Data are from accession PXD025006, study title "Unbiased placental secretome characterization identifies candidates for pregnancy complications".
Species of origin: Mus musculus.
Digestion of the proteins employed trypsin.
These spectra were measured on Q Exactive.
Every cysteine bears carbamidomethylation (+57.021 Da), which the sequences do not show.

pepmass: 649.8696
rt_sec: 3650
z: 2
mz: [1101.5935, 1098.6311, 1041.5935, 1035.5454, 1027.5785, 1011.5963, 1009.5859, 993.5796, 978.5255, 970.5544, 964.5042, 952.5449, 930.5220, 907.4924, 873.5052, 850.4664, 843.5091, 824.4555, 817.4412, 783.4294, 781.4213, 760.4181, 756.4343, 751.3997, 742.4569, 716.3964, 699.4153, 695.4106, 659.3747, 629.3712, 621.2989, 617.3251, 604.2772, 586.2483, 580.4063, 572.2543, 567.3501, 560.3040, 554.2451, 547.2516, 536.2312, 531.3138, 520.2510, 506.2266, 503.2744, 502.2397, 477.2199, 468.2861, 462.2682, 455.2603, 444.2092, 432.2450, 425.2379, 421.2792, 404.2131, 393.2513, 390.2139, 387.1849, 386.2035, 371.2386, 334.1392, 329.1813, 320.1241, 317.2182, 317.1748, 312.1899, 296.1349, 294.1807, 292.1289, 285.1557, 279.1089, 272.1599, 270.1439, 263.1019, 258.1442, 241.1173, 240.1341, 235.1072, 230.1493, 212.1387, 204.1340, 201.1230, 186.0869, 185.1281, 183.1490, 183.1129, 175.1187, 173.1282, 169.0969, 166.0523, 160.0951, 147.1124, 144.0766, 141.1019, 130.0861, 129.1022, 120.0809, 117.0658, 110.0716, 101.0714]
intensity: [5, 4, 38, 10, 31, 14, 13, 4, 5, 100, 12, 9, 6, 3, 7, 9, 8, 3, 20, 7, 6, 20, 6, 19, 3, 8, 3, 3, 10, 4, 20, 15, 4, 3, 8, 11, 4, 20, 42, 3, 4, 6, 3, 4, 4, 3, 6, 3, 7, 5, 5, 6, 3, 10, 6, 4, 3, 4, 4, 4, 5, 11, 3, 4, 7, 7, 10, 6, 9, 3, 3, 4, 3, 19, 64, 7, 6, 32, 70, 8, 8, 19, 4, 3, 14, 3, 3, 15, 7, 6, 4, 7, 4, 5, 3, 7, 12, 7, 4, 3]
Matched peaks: no assignments
Leading candidate: unassigned
Precursor neutral mass: 1297.725 Da